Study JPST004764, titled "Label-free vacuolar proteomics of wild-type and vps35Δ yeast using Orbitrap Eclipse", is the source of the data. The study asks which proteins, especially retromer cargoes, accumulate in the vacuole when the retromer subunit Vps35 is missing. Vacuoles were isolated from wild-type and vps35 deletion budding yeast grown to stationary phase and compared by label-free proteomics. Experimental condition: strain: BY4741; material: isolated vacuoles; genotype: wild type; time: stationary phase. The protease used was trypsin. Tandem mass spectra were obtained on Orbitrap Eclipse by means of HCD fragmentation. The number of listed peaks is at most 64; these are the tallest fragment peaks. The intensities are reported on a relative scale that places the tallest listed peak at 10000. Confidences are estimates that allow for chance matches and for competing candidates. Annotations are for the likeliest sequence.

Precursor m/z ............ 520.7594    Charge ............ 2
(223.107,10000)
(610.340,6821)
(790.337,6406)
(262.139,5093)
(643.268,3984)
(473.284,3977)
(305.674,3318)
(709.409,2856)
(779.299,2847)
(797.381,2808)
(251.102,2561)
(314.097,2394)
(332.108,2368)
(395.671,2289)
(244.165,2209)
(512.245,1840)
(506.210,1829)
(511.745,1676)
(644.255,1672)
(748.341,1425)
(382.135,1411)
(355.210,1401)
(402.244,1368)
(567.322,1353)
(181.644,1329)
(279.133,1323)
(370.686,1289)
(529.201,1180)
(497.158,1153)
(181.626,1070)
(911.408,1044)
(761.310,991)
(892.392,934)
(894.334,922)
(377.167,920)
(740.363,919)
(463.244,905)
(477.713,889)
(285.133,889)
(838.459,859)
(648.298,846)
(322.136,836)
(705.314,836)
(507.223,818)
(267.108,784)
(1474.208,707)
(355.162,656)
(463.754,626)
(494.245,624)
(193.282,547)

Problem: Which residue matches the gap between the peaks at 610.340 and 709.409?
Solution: A residue mass of 99.068, that of valine (V), matches the observed gap of 99.069.

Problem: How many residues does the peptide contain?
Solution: Number of residues: 9.

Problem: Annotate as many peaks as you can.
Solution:
m/z 402.24: y3 +LNR
m/z 473.28: y4 +A
m/z 610.34: y5 +H
m/z 305.67: y5^2+
m/z 709.41: y6 +V
m/z 355.21: y6^2+
m/z 838.46: y7 +E
m/z 463.24: y8^2+ +S
m/z 332.11: b3 +DSE
m/z 314.10: b3-H2O
m/z 511.75: prec-H2O^2+
m/z 512.25: prec-NH3^2+

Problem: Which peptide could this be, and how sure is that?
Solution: DSEVHALNR (confidence 0.99)
Apparently also in the isolation window: SYFHEDDK, 2+, precursor 520.72. Ions: b2 251.10, y2 262.14, y3 377.17, y4 506.21, y5 643.27, b6 779.30, y6 790.34